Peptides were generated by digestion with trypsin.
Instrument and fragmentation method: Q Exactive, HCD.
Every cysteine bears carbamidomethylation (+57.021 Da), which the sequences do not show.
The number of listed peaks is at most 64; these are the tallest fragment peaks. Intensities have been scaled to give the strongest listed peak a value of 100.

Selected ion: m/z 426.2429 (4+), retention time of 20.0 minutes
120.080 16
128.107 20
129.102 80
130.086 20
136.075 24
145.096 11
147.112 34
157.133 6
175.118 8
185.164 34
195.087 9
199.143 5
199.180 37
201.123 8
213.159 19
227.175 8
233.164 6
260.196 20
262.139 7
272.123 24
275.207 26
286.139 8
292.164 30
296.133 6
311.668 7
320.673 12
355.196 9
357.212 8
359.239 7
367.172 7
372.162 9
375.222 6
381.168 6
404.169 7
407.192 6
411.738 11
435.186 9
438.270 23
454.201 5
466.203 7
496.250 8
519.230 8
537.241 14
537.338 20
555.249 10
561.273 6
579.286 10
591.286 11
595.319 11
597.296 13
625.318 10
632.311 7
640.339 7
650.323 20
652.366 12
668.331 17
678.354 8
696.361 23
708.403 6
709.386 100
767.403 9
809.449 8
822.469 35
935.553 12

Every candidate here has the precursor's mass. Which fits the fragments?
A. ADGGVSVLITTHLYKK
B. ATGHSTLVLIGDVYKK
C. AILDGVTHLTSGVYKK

B.

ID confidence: high
Ions assigned: 147.11: y1 | 275.21: y2 | 438.27: y3 | 537.34: y4 | 652.37: y5 | 709.39: y6 | 355.20: y6(2+) | 822.47: y7 | 411.74: y7(2+) | 935.55: y8 | 367.17: b4 | 454.20: b5 | 555.25: b6 | 668.33: b7 | 767.40: b8 | 129.10: y1-H2O | 130.09: y1-NH3 | 537.24: b6-H2O | 650.32: b7-H2O | 145.10: a2 | 640.34: a7 | 185.16: int(LV-CO) | 195.09: int(GH) | 199.18: int(LI-CO) | 213.16: int(LV) | 227.18: int(LI) | 272.12: int(GDV) | 286.14: int(IGD) | 292.16: int(YK) | 296.13: int(TGH) | 435.19: int(GDVY) | 136.08: Imm-Y